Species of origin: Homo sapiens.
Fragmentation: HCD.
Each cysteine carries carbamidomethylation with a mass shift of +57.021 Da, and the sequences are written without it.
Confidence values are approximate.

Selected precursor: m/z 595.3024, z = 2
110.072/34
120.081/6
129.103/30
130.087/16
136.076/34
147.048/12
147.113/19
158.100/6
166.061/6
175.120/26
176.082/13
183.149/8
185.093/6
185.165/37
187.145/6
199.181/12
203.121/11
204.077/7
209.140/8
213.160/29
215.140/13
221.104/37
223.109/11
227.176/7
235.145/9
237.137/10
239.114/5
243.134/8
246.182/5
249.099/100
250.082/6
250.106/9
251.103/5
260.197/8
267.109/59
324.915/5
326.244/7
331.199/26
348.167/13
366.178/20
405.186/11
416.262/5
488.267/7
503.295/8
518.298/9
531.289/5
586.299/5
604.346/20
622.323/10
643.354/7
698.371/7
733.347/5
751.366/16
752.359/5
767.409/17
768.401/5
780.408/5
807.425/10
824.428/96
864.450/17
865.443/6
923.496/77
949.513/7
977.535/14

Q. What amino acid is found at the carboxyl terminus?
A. R, arginine.

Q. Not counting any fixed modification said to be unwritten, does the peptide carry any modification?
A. No, nothing to report.

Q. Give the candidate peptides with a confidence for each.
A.
1. EHVGYTTLNR	99%

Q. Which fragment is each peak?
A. {"249.099": "b2-18", "824.428": "y7", "923.496": "y8", "267.109": "b2", "136.076": "Imm-Y", "110.072": "Imm-H", "175.120": "y1", "604.346": "y5", "366.178": "b3", "767.409": "y6", "215.140": "internal TL", "348.167": "b3-18", "405.186": "b4-18", "237.137": "internal HV", "503.295": "y4", "209.140": "internal HV-28", "187.145": "internal TL-28", "586.299": "p-18^2", "239.114": "a2"}

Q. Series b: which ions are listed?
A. b2 and b3.

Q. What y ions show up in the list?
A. y1, y4, y5, y6, y7 and y8.

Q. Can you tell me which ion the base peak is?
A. The peak at m/z 249.099 comes from b2-18, that is, the first 2 residues (EH), charge 1+ after loss of water.